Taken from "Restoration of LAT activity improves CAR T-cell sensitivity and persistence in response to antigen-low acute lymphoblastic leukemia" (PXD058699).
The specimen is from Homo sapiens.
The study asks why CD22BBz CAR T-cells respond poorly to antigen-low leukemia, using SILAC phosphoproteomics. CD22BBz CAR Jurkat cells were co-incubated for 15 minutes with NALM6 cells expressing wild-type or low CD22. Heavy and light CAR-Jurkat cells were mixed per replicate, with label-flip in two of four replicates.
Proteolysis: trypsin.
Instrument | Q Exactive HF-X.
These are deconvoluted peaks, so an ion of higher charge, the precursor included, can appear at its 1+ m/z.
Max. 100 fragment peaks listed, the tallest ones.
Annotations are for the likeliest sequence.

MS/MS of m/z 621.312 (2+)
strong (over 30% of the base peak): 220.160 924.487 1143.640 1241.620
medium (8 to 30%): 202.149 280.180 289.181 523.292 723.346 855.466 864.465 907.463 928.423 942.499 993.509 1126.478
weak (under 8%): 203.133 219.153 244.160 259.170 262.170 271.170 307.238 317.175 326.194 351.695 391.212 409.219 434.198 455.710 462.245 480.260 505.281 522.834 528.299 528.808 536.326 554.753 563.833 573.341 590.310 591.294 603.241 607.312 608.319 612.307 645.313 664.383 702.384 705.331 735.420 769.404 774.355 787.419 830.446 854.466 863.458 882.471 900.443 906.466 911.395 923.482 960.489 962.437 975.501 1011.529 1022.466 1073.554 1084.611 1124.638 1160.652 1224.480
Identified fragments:
  280.18 y2
  409.22 y3
  480.26 y4
  608.32 y5
  723.35 y6
  855.47 y7
  1022.47 y8
  220.16 b2
  962.44 b8
  262.17 y2-H2O
  391.21 y3-H2O
  462.25 y4-H2O
  590.31 y5-H2O
  591.29 y5-NH3
  705.33 y6-H2O
  924.49 y8-H3PO4
  528.81 y9-H3PO4²⁺
  202.15 b2-H2O
  203.13 b2-NH3
  289.18 b3-H3PO4
  536.33 b5-H3PO4
  664.38 b6-H3PO4
  735.42 b7-H3PO4
  864.47 b8-H3PO4
  993.51 b9-H3PO4
  612.31 precursor-H2O²⁺
  1241.62 precursor
Rank 1: SK[Label:2H(4)]S[Phospho]K[Label:2H(4)]DQAEEK[Label:2H(4)], probability 98%
Elemental formula: C46H69[2H]12N14O23P; Share of listed intensity explained: 49%; Bonds covered: 7 of 9; Protein: Serine/arginine-rich splicing factor 4 (SRSF4, Q08170); Protein positions: 267-276; Neutral mass: 1240.609 Da; Residues whose order the peaks leave open: S1-K2, E9-K10